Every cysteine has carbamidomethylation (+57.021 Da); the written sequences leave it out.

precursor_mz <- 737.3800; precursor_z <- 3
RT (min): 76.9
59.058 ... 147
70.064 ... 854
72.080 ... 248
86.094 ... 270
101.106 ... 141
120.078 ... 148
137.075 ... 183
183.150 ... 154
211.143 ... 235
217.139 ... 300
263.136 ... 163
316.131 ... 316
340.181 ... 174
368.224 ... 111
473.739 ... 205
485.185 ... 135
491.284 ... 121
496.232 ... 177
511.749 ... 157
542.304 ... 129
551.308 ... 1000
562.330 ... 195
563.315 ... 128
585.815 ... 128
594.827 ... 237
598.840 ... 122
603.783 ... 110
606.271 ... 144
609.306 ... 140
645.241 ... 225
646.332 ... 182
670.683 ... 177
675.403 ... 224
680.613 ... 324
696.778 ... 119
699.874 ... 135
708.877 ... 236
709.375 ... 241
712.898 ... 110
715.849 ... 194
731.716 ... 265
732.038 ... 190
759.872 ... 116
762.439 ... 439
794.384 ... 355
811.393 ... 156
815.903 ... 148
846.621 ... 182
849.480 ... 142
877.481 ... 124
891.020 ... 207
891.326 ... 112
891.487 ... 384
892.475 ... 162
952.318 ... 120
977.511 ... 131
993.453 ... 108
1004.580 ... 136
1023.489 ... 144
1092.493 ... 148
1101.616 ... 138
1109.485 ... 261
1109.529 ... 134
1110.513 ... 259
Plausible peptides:
1. IMEHSPVPMSPLESLASSAVK, probability 90%
Mods: none | Formula: C96H160N24O31S2 | Monoisotopic mass: 2209.1123 Da | Protein: Pyruvate kinase (L484_002343, W9RZ26) | Protein positions: 364-384 | Neutral mass: 2209.118 Da
Peak assignments: y11++ = 551.308 | imm P = 70.064 | y8+ = 762.439 | y9+ = 891.487 | b7+ = 794.384 | a2+ = 217.139 | imm L/I = 86.094 | prec-NH3+++ = 731.716 | imm V = 72.080 | y14++ iso1 = 709.375 | y12++ = 594.827 | y14++ = 708.877 | int. PL = 211.143 | y7+ = 675.403 | y6+ = 562.330 | b13-H2O++ = 715.849 | b9++ = 511.749 | int. PL-CO = 183.150 | b15-H2O++ = 815.903 | b20-H2O++ = 1023.489 | imm K = 101.106 | int. PVPMSP = 609.306 | y11+ = 1101.616 | y10+ = 1004.580 | y14-H2O++ = 699.874 | int. MEHS = 485.185 | b10+ = 1109.529 | y11-H2O++ = 542.304 | y12-H2O++ = 585.815 | y5+ = 491.284 | b11++ = 603.783

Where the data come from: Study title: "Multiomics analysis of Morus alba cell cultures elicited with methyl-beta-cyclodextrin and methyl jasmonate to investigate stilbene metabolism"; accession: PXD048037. Material from Morus alba was analysed. Sample details: material: suspension culture cells; extract: total protein, phenol extraction, tryptic digest; time: 72 h. The proteins underwent trypsin digestion. Fragmentation: CID; instrument: 6550 iFunnel Q-TOF LC/MS.